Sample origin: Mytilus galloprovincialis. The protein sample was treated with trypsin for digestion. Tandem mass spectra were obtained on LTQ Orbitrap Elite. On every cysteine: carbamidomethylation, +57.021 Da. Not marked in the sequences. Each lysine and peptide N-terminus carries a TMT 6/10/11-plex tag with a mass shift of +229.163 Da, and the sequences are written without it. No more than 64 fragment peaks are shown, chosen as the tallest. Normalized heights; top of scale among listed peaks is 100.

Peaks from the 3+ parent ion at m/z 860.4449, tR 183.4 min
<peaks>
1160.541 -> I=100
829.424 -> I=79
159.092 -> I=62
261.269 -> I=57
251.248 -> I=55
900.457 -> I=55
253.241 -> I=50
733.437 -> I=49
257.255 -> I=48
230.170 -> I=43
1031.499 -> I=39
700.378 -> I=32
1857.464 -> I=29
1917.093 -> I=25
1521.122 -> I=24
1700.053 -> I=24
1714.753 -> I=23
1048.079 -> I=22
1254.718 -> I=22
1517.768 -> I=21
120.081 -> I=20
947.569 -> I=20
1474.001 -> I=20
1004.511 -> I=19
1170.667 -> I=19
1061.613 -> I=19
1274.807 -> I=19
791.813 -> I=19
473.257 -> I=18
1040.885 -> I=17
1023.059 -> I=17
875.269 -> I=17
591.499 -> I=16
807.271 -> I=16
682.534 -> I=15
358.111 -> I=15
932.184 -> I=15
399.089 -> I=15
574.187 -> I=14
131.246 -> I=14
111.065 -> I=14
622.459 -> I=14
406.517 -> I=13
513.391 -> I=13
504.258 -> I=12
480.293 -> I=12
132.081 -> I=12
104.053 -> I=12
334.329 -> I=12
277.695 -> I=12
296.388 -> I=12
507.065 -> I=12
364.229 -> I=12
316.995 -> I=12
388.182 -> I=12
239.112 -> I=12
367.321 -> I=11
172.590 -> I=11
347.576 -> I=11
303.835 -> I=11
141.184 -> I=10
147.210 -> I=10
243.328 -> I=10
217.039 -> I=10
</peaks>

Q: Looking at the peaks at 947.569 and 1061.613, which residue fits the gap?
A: The gap amounts to 114.044; the matching residue is asparagine (N) at residue mass 114.043.

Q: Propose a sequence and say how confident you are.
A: GEGLNEAMEWTANTLTQQK
P(correct): 99%

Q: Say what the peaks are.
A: 104.053: imm(M); 159.092: imm(W); 230.170: whole tag; 388.182: internal TANT; 473.257: b3; 700.378: b5; 733.437: y4; 829.424: b6; 900.457: b7; 947.569: y6; 1031.499: b8; 1061.613: y7; 1160.541: b9